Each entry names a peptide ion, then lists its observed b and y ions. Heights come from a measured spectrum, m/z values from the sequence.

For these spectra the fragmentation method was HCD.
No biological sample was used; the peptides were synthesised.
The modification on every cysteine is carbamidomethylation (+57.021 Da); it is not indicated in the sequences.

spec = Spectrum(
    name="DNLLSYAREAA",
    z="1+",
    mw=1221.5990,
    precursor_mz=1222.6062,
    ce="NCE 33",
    data=[(230.0771,26,"b2"),(343.1612,37,"b3"),(446.2358,9,"y4"),(456.2453,12,"b4"),(517.2729,7,"y5"),(543.2773,10,"b5"),(680.3362,5,"y6"),(706.3406,2,"b6"),(767.3682,6,"y7"),(777.3777,3,"b7"),(880.4523,4,"y8"),(933.4789,11,"b8"),(993.5364,3,"y9"),(1062.5215,8,"b9"),(1107.5793,100,"y10"),(1133.5586,6,"b10")]
)

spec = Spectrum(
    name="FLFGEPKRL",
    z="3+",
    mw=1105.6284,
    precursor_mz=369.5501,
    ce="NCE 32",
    data=[(132.1019,5,"y1"),(257.1790,25,"y4²⁺"),(261.1598,9,"b2"),(288.2030,7,"y2"),(350.2110,13,"y6²⁺"),(416.2980,11,"y3"),(423.7452,25,"y7²⁺"),(480.2873,1,"y8²⁺"),(513.3508,100,"y4"),(642.3933,11,"y5"),(699.4148,80,"y6"),(846.4832,17,"y7")]
)

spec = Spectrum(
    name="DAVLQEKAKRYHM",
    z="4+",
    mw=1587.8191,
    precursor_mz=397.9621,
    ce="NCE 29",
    data=[(150.0583,9,"y1"),(187.0713,24,"b2"),(286.1397,2,"b3"),(287.1172,3,"y2"),(397.5415,6,"y9³⁺"),(403.2105,3,"y6²⁺"),(435.2362,100,"y10³⁺"),(467.2580,9,"y7²⁺"),(468.2590,55,"y11³⁺"),(491.9380,7,"y12³⁺"),(492.2797,5,"b9²⁺"),(531.7793,31,"y8²⁺"),(595.8086,65,"y9²⁺"),(606.2817,2,"y4"),(652.3506,66,"y10²⁺"),(701.8848,2,"y11²⁺"),(734.3766,2,"y5"),(805.4138,4,"y6"),(933.5087,2,"y7"),(1062.5513,1,"y8")]
)

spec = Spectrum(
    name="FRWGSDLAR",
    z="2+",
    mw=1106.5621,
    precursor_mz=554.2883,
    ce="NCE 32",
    data=[(175.1190,57,"y1"),(246.1561,5,"y2"),(304.1768,24,"b2"),(359.2401,95,"y3"),(375.1719,5,"b6²⁺"),(402.7036,2,"y7²⁺"),(431.7140,3,"b7²⁺"),(467.2325,2,"b8²⁺"),(474.2671,3,"y4"),(480.7541,7,"y8²⁺"),(490.2561,2,"b3"),(547.2776,2,"b4"),(561.2991,7,"y5"),(618.3206,30,"y6"),(634.3096,2,"b5"),(749.3365,100,"b6"),(804.3999,73,"y7"),(862.4206,20,"b7"),(933.4577,26,"b8"),(960.5010,11,"y8")]
)

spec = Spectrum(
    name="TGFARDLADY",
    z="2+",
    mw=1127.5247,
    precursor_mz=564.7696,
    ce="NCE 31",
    data=[(159.0764,30,"b2"),(182.0812,83,"y1"),(297.1081,71,"y2"),(306.1448,9,"b3"),(474.2327,15,"b9²⁺"),(485.7351,11,"y8²⁺"),(533.2831,15,"b5"),(648.3100,12,"b6"),(752.3574,7,"y6"),(761.3940,23,"b7"),(823.3945,21,"y7"),(832.4312,87,"b8"),(947.4581,100,"b9"),(970.4629,27,"y8"),(1027.4844,16,"y9")]
)

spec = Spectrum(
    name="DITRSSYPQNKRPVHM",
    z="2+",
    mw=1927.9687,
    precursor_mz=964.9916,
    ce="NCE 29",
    data=[(287.1172,5,"y2"),(483.2384,7,"y4"),(486.2671,5,"b4"),(573.2991,3,"b5"),(639.3395,2,"y5"),(660.3311,3,"b6"),(722.3617,3,"y12²⁺"),(723.8760,24,"b12²⁺"),(767.4345,2,"y6"),(800.4123,3,"y13²⁺"),(821.9366,8,"b14²⁺"),(823.3945,5,"b7"),(850.9361,8,"y14²⁺"),(890.4661,71,"b15²⁺"),(907.4781,100,"y15²⁺"),(1106.5887,8,"y9")]
)

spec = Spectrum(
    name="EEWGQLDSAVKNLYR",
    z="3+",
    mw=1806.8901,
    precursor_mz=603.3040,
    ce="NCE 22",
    data=[(259.0925,13,"b2"),(338.1823,1,"y2"),(347.2057,2,"y5²⁺"),(445.1718,2,"b3"),(475.7745,7,"y8²⁺"),(533.2880,22,"y9²⁺"),(565.3093,2,"y4"),(589.8300,59,"y10²⁺"),(653.8593,23,"y11²⁺"),(682.3701,100,"y12²⁺"),(693.4042,1,"y5"),(775.4097,60,"y13²⁺"),(839.9310,2,"y14²⁺")]
)